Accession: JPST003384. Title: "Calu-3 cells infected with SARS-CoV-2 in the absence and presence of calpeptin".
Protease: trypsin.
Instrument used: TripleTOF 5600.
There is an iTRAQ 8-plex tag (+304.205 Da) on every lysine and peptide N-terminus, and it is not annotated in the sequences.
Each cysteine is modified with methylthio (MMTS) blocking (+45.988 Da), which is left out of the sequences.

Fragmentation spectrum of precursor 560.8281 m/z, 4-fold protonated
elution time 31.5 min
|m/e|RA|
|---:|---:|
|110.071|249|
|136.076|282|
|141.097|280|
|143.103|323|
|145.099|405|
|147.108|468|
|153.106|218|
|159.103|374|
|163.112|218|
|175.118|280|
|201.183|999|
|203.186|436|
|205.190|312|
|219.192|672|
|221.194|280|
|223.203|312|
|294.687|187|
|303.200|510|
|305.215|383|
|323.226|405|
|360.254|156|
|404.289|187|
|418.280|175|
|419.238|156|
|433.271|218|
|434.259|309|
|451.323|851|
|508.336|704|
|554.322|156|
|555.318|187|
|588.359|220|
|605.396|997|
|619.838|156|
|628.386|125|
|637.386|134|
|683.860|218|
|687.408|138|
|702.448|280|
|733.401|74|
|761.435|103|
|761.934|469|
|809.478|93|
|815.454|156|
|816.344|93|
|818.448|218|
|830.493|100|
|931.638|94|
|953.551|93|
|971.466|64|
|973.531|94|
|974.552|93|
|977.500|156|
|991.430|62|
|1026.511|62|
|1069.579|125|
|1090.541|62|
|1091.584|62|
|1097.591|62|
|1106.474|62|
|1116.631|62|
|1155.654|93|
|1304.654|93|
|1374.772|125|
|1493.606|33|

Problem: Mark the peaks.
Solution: y3-NH3++ 294.687 | y3++ 303.200 | tag ion 305.215 | b1 434.259 | y1 451.323 | y2 508.336 | b4++ 555.318 | y3-NH3 588.359 | y3 605.396 | b5++ 619.838 | b7++ 733.401 | b8++ 761.934 | b9++ 818.448 | y10 1374.772

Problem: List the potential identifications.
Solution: EKQDEQVGLPGK [firm]

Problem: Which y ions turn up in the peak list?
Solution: y1, y2, y3 and y10.

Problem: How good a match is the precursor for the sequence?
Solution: Calculated m/z 560.8308 implies an error of -4.8 ppm.

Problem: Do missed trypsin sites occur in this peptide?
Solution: Yes: after K2 (1 in all).

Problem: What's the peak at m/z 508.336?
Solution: That's y2 at m/z 508.336, in other words the last 2 residues (GK), charge 1+.